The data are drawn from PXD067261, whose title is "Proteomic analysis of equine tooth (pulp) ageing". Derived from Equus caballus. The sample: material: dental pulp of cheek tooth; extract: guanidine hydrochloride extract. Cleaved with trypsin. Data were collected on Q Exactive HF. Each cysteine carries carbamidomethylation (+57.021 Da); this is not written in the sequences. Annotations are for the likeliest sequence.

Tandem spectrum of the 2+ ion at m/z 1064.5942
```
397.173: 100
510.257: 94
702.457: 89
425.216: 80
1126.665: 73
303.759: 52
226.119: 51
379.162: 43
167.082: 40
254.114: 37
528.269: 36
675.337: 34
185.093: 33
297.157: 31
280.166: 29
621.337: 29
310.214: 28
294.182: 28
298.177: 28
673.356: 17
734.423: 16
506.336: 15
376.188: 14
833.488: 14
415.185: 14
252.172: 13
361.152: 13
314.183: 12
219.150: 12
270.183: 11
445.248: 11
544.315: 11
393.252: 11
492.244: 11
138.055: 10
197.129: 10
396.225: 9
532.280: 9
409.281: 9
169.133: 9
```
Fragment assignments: internal SP-H2O = 167.082; internal VP-CO = 169.133; internal SP = 185.093; internal VP = 197.129; internal PQ = 226.119; internal PSI-H2O = 280.166; y2 = 294.182; internal PQA = 297.157; internal PSI = 298.177; internal PVL = 310.214; internal FVE = 376.188; y3 = 393.252; internal VPQA = 396.225; b4-H2O = 397.173; internal PVLV = 409.281; b4 = 415.185; internal PQAQ = 425.216; internal PSIF = 445.248; y4 = 506.336; b5-H2O = 510.257; b5 = 528.269; internal PSIFV = 544.315; internal PQAQPV = 621.337; internal PSIFVE = 673.356; b6 = 675.337; y6 = 702.457; y10 = 1126.665
Shortlist: {"[+42.0106]-TSPSIFVEVPQAQPVLVFK": 0.90}
Elemental formula: C101H158N22O28; Error: +5.8 ppm; Intensity explained: 79%; Cleavages seen: 8 of 18; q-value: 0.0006; Protein's organism: Equus caballus; Residues the ladder does not order: T1-S4, V7-V9, P10-Q13, P14-V15, F18-K19